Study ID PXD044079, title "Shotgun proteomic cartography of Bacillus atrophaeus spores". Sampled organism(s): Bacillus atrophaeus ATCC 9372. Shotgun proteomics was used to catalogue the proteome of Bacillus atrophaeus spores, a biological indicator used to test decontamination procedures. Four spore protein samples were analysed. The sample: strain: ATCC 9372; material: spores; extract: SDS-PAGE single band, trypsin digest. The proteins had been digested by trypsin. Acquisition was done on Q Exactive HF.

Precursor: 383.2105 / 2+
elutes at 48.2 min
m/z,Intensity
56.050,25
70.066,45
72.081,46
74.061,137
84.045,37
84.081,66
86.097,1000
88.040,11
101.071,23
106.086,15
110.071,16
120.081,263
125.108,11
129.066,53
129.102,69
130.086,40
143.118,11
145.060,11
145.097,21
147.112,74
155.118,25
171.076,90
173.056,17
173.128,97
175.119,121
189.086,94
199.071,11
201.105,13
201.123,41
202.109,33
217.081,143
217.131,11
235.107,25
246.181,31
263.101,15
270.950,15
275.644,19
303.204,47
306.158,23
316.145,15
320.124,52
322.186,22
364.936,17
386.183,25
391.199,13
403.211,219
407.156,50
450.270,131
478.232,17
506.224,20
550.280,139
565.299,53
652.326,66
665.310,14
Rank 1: LSDFGVK [0.99]
Formula: C35H56N8O11
Calculated mass: 764.4069 Da
Precursor error: -0.5 ppm
Cleavages seen: 6 of 6
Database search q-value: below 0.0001
Protein match: Riboflavin biosynthesis protein RibD (BATR1942_09520, A0ABN3ZES1)
Residues: 255-261
Organism: Bacillus atrophaeus
Order not fixed by the main ion series: none
Peak identities: L/I immonium 86.097, F immonium 120.081, y4 450.270, a2 173.128, y1 147.112, y1-18 129.102, y6 652.326, K-17 immonium 84.081, y5 565.299, internal DFG 320.124, internal SDFG 407.156, y3 303.204, V immonium 72.081, b2 201.123, y1-17 130.086, y2 246.181, internal DF-28 235.107, b3 316.145, internal DF 263.101, D immonium 88.040